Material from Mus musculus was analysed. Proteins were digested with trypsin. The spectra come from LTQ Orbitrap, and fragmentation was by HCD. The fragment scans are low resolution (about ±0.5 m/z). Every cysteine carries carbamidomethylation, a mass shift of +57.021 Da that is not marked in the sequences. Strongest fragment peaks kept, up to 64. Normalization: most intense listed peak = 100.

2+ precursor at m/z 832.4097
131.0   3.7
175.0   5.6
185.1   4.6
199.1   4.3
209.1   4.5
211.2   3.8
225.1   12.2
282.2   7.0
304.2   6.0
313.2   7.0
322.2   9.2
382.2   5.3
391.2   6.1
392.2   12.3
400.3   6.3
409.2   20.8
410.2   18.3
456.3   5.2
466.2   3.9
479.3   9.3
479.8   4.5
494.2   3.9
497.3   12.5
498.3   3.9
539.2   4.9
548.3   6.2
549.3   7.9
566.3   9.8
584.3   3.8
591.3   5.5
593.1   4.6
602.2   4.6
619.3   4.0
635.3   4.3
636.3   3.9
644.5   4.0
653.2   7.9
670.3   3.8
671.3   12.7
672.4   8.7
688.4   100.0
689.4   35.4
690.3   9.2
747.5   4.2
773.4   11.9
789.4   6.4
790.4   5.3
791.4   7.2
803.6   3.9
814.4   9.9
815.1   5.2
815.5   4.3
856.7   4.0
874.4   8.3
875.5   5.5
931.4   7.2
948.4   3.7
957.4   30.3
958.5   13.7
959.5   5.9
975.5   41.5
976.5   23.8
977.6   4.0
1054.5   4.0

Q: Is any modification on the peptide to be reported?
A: No reportable modification.

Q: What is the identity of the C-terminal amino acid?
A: It is serine (S).

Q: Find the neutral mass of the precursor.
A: The value is 1662.805 Da, the product of (m/z − 1.00728) and 2.

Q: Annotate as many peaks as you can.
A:
- 689.4: y7
- 185.1: b2 +SP
- 322.2: b3 +H
- 409.2: b4 +S
- 690.3: b7 +PSP
- 874.4: b9 +IA
- 975.5: b10 +T
- 175.0: y2-H2O
- 671.3: y7-H2O
- 773.4: y8-NH3
- 304.2: b3-H2O
- 392.2: b4-NH3
- 957.4: b10-H2O or y10-NH3
- 875.5: b9 13C
- 976.5: b10 13C

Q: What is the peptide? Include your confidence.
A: SPHSPSPIATPPSQSSS
ID confidence: high, 90%
Alternative assignments: nothing close

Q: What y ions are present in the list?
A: y7.

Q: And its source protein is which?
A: Bcl-2-associated transcription factor 1 (Bclaf1, Q8K019), residues 224 to 240.

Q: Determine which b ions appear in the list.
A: b2, b3, b4, b7, b9 and b10.

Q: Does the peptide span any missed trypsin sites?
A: Missed cleavages: none.